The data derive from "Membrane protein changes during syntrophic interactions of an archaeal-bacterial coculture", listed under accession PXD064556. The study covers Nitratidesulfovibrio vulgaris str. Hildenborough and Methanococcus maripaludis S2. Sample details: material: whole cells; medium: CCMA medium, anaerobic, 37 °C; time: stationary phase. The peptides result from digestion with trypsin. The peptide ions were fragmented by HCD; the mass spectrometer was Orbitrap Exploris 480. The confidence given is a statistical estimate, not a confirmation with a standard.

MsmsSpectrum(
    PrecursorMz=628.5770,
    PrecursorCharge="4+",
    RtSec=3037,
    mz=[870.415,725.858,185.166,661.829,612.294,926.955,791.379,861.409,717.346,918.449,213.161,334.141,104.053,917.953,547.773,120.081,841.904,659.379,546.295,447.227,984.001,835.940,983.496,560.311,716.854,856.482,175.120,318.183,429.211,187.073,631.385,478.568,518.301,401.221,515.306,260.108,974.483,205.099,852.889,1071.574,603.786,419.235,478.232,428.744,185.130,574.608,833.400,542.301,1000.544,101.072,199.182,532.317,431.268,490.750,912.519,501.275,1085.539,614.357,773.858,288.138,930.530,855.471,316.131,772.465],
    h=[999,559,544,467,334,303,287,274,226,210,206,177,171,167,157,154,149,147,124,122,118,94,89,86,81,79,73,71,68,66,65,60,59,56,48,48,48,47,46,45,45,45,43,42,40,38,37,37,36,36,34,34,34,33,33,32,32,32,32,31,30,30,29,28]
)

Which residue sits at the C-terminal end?
The residue is arginine (R).

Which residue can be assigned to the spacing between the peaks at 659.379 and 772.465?
Difference 113.086, in line with leucine or isoleucine (L/I) (residue mass 113.084).

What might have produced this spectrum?
#1 LVEGFLIGTMQVENFMSHFRR 0.99

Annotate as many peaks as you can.
175.120: y(1)
490.750: y(7)²⁺
547.773: y(8)²⁺
612.294: y(9)²⁺
661.829: y(10)²⁺
725.858: y(11)²⁺
791.379: y(12)²⁺
841.904: y(13)²⁺
870.415: y(14)²⁺
926.955: y(15)²⁺
983.496: y(16)²⁺
1085.539: y(18)²⁺
213.161: b(2)
546.295: b(5)
659.379: b(6)
772.465: b(7)
930.530: b(9)
603.786: y(9)-NH3²⁺
716.854: y(11)-H2O²⁺
717.346: y(11)-NH3²⁺
861.409: y(14)-H2O²⁺
917.953: y(15)-H2O²⁺
918.449: y(15)-NH3²⁺
912.519: b(9)-H2O
185.166: a(2)
518.301: a(5)
631.385: a(6)
187.073: internal EG
205.099: internal GF
260.108: internal MQ
316.131: internal EGF-H2O
318.183: internal GFL
334.141: internal EGF
431.268: internal GFLI
447.227: internal EGFL
101.072: imm. Q
104.053: imm. M
120.081: imm. F
984.001: y(16)²⁺ M+1